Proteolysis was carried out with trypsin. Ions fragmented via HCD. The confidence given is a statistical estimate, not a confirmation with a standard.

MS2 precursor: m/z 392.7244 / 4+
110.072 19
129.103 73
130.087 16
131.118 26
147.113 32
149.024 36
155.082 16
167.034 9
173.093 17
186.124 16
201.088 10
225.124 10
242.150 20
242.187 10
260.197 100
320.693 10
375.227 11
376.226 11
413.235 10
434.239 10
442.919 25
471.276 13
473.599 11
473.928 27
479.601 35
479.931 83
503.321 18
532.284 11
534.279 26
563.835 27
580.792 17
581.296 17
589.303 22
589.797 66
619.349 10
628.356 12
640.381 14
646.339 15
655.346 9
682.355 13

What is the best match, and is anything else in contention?
LQAEGKTSLHKDLK
Posterior probability: 99%
Not ruled out: n/a

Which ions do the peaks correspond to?
260.197: y2, 129.103: y1-H2O, 147.113: y1, 563.835: y10++, 442.919: y12+++, 242.150: b2, 110.072: H immonium, 503.321: y4, 130.087: y1-NH3, 646.339: b12-NH3++, 640.381: y5, 471.276: y8++, 628.356: y11++, 376.226: y10+++, 375.227: y3, 242.187: y2-H2O, 320.693: y5++, 619.349: y11-H2O++, 225.124: b2-NH3

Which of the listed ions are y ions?
y1, y2, y3, y4, y5, y8, y10, y11 and y12.

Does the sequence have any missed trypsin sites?
Yes, 2: after K6 and K11.

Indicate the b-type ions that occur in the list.
b2.